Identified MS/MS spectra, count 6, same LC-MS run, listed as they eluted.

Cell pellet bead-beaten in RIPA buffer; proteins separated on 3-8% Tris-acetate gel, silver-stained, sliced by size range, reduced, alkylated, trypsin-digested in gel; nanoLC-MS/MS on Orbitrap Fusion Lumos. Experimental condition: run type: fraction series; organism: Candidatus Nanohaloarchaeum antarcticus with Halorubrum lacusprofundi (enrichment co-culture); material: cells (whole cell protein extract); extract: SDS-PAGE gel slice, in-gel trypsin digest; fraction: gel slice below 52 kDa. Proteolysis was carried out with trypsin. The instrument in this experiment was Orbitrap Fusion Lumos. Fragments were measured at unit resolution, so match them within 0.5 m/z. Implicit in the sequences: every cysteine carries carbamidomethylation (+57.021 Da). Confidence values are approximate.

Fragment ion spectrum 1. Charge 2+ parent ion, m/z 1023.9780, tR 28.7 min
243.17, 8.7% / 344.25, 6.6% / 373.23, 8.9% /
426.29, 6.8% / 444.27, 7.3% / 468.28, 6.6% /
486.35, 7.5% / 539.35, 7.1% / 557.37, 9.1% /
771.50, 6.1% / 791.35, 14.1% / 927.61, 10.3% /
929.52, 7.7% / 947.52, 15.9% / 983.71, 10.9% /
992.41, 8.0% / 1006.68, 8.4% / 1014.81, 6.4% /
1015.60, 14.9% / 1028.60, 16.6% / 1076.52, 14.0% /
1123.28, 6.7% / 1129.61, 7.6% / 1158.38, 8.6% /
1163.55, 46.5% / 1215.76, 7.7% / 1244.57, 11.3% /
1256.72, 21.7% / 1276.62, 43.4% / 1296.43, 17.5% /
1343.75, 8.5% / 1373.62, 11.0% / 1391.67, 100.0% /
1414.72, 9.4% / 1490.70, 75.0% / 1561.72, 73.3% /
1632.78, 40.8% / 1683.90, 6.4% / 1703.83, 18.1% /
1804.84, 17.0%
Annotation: 243.17: b2 | 344.25: b3 | 468.28: b5-H2O | 486.35: b5 | 539.35: b6-H2O | 557.37: b6 | 771.50: b8 | 791.35: y8 | 929.52: y9-H2O | 947.52: y9 | 1076.52: y10 | 1163.55: y11 | 1256.72: b12 | 1276.62: y12 | 1373.62: y13-H2O | 1391.67: y13 | 1490.70: y14 | 1561.72: y15 | 1632.78: y16 | 1683.90: b17 | 1703.83: y17 | 1804.84: y18
Potential peptides:
#1 IETAAAVDLSERPSGGETDE [99%]
Modified residues: none | Measured neutral mass: 2045.941 Da | Order not shown by the fragments: I1-E2, P13-E17, T18-E20

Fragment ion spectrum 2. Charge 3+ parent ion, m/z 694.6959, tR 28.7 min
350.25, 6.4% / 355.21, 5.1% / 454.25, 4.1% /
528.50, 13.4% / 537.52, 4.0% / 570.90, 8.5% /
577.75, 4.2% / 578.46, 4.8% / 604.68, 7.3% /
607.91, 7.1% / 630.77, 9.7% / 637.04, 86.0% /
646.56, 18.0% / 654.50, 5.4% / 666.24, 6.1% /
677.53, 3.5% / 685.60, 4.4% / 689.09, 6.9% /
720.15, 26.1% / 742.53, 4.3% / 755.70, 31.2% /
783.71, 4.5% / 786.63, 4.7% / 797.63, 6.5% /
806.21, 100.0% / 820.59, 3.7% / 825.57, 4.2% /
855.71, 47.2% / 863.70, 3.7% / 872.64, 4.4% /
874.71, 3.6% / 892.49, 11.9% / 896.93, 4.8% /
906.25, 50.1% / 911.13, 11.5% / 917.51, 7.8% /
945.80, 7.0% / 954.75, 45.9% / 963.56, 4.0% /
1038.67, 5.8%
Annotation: 355.21: b4-H2O | 454.25: b5-H2O | 528.50: y9++ | 570.90: y15+++ | 577.75: y10++ | 630.77: y17-H2O+++ or b18-H2O+++ | 637.04: y17+++ or b18+++ | 646.56: y11++ | 720.15: y12++ | 755.70: y13++ | 806.21: y14++ | 855.71: y15++ | 906.25: y16++ | 954.75: y17++ or b18++
Potential peptides:
#1 SSPTVTAFHVPGRAEELQR [99%]
Modified residues: none | Measured neutral mass: 2081.066 Da | Order not shown by the fragments: S1-P3, P11-R19

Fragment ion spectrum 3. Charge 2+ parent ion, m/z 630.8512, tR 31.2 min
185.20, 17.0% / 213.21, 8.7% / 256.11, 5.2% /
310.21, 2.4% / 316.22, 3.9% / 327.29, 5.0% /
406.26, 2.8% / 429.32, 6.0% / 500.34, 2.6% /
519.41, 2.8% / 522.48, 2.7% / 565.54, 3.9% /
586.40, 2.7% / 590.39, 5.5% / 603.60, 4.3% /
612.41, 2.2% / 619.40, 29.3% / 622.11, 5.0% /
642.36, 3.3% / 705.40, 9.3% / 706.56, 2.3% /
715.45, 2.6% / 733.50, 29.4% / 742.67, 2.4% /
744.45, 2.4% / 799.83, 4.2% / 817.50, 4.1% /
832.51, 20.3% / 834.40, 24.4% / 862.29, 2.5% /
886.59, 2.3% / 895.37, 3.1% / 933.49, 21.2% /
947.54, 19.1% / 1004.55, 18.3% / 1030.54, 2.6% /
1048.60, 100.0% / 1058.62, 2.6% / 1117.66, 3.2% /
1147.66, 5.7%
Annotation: 185.20: a2 | 213.21: b2 | 310.21: y5++ | 429.32: b4 | 500.34: a5 | 522.48: y4 | 619.40: y5 | 622.11: prec-H2O++ | 642.36: b6 | 715.45: y6-H2O | 733.50: y6 | 832.51: y7 | 947.54: y8 | 1030.54: y9-H2O | 1048.60: y9 | 1058.62: a10 | 1147.66: y10
Potential peptides:
#1 LVTDVNPYLAR [99%]
Modified residues: none | Measured neutral mass: 1259.688 Da | Order not shown by the fragments: Y8-R11

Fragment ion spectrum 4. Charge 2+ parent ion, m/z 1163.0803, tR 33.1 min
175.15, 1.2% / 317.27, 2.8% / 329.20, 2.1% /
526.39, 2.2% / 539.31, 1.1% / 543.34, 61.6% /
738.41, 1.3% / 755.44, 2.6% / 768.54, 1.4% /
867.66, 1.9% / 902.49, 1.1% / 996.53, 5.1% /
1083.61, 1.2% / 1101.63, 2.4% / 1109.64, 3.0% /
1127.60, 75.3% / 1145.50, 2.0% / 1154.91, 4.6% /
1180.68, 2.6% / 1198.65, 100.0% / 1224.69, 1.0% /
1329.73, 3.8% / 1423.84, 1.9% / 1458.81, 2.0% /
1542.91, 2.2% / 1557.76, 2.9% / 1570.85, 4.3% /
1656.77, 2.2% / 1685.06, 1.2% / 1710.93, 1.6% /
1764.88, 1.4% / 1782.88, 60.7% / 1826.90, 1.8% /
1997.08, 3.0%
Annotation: 175.15: y1 | 317.27: y3 | 329.20: b3 | 526.39: y5-NH3 | 539.31: b6-NH3 | 543.34: y5 | 738.41: y7-NH3 | 755.44: y7 | 768.54: b8 | 867.66: b9 | 902.49: y8 | 996.53: b10 | 1083.61: b11 | 1109.64: y10-H2O | 1127.60: y10 | 1154.91: prec-NH3++ | 1180.68: b12-H2O | 1198.65: b12 | 1224.69: y11-H2O | 1329.73: y12 | 1423.84: b14 | 1458.81: y13 | 1542.91: a15 | 1557.76: y14 | 1570.85: b15 | 1656.77: y15 | 1764.88: b17-H2O | 1782.88: b17 | 1826.90: y17 | 1997.08: y19
Potential peptides:
#1 GRDAVGLVVESDPQFPDPEAAR [99%]
Modified residues: none | Measured neutral mass: 2324.146 Da | Order not shown by the fragments: G1-D3, A4-V5, G6-L7, P13-Q14, P16-D17, P18-E19

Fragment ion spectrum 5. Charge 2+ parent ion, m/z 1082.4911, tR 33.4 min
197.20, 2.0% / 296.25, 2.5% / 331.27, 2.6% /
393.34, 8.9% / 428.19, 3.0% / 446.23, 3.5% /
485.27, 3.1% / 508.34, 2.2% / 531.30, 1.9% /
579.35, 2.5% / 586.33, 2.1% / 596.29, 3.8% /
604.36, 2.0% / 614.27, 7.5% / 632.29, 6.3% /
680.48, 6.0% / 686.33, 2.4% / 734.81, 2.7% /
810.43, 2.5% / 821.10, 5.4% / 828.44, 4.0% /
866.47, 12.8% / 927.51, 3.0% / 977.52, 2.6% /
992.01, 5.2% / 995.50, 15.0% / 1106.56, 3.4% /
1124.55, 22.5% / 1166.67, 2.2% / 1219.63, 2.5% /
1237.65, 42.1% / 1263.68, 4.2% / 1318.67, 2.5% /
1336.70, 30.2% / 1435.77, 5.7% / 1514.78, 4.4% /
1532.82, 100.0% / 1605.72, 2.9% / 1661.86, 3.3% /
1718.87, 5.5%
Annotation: 331.27: b4 | 393.34: y3 | 428.19: b5-H2O | 446.23: b5 | 485.27: b6-H2O | 508.34: y4 | 579.35: y5 | 604.36: a7 | 614.27: b7-H2O | 632.29: b7 | 680.48: y6 | 810.43: b9-H2O | 828.44: b9 | 866.47: y8 | 927.51: b10 | 977.52: y9-H2O | 995.50: y9 | 1106.56: y10-H2O | 1124.55: y10 | 1219.63: y11-H2O | 1237.65: y11 | 1318.67: y12-H2O | 1336.70: y12 | 1435.77: y13 | 1514.78: y14-H2O | 1532.82: y14 | 1661.86: y15 | 1718.87: y16
Potential peptides:
#1 TGGDDGEPVVLEEGETADAFR [99%]
Modified residues: none | Measured neutral mass: 2162.968 Da | Order not shown by the fragments: T1-D4, G14-E15, A19-R21

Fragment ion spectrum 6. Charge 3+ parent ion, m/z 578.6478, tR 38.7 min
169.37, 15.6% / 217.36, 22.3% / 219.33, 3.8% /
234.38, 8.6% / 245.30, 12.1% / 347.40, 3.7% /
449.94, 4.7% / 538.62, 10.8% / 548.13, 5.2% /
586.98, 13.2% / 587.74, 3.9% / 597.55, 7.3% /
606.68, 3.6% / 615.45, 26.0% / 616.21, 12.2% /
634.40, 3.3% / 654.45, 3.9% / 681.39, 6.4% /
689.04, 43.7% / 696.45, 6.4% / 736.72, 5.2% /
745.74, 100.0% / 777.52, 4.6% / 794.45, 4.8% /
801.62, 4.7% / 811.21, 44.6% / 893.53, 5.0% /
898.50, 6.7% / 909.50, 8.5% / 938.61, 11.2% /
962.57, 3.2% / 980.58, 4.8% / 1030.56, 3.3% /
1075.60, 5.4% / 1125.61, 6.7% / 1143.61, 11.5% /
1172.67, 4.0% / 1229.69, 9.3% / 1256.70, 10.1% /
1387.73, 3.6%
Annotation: 217.36: a2 or y2-NH3 | 234.38: y2 | 245.30: b2 | 347.40: y3 | 538.62: y9++ | 586.98: y10++ | 597.55: y5 | 615.45: y11++ | 689.04: y12++ | 696.45: y6 | 736.72: y13-H2O++ | 745.74: y13++ | 794.45: b14++ | 811.21: y14++ | 938.61: y8 | 1075.60: y9 | 1172.67: y10 | 1229.69: y11 | 1387.73: b12
Potential peptides:
#1 LMLFGPHEIVSYLSK [99%]
Modified residues: none | Measured neutral mass: 1732.922 Da | Order not shown by the fragments: E8-I9, S11-Y12